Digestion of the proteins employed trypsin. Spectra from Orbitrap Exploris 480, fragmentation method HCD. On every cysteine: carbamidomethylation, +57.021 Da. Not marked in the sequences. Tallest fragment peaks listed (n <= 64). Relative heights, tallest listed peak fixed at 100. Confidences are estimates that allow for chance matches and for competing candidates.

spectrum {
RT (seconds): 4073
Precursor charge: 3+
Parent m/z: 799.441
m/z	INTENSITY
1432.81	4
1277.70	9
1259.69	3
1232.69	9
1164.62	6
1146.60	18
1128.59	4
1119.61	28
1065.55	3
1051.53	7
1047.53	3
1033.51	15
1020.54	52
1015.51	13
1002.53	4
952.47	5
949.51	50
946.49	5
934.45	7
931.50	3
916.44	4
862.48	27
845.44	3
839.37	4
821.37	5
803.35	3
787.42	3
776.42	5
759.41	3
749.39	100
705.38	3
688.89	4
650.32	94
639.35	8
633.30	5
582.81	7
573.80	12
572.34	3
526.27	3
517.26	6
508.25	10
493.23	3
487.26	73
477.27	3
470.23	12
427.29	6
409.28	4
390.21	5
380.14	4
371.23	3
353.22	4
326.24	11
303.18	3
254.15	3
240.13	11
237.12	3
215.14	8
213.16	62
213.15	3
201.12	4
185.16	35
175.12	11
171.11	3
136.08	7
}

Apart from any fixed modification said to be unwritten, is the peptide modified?
No, none.

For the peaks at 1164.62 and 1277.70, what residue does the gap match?
The gap is 113.08, which matches leucine or isoleucine (L/I), residue mass 113.08.

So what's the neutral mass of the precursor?
It is 2395.301 Da, since (m/z − 1.00728) × 3 gives that value.

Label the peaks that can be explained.
175.12 → y1
303.18 → y2
390.21 → y3
487.26 → y4
650.32 → y5
749.39 → y6
862.48 → y7
949.51 → y8
1020.54 → y9
1119.61 → y10
1232.69 → y11
1432.81 → y13
213.16 → b2
326.24 → b3
427.29 → b4
705.38 → b6
776.42 → b7
1051.53 → b10
1164.62 → b11
1277.70 → b12
470.23 → y4-17
633.30 → y5-17
931.50 → y8-18
1002.53 → y9-18
409.28 → b4-18
572.34 → b5-18
845.44 → b8-18
946.49 → b9-18
1033.51 → b10-18
1146.60 → b11-18
1259.69 → b12-18
185.16 → a2
171.11 → internal VA
201.12 → internal SL
215.14 → internal IT
371.23 → internal LVAS
380.14 → internal TYD
493.23 → internal ITYD
136.08 → immonium Y

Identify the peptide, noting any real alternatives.
VLITYDASTSLLVASLVYPSQR [high, 99%]